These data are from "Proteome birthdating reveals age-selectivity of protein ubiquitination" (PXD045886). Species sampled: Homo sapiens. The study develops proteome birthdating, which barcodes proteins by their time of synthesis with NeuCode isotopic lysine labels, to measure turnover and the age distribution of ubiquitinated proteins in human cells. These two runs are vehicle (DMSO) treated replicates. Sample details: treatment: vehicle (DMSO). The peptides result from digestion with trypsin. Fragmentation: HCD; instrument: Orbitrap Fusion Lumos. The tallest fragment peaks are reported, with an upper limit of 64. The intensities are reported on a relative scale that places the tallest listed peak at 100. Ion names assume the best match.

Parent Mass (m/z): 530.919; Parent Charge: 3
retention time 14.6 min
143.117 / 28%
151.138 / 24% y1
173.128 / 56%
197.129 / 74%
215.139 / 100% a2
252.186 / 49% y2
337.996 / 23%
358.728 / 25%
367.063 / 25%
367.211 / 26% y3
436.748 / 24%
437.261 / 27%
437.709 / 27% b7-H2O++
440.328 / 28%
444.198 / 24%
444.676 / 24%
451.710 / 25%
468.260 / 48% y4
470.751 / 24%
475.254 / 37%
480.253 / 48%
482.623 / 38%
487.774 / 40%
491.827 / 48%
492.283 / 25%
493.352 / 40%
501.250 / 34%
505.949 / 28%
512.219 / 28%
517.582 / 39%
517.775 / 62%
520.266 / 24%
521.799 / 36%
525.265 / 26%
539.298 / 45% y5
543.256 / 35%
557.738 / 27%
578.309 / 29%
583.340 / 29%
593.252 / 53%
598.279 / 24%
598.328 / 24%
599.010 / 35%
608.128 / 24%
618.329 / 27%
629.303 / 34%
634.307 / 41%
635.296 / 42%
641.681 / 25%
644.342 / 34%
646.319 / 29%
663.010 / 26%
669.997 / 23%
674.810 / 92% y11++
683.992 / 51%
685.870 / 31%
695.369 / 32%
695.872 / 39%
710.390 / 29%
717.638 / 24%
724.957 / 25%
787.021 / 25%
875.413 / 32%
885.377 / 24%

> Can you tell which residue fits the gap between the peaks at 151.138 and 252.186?
The match is threonine (T): gap 101.048, residue mass 101.048.

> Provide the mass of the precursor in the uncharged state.
(m/z − 1.00728) × 3 = 1589.735 Da.

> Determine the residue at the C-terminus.
K, that is, lysine.

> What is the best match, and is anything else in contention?
1. EIYTHFTC[Carbamidomethyl]ATDTK[Label:2H(4)] | almost certain, 99%

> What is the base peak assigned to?
The ion at m/z 215.139 is a2, corresponding to the first 2 residues (EI), charge 1+, minus CO.

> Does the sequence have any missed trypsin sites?
Zero missed sites.

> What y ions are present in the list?
y1, y2, y3, y4, y5 and y11.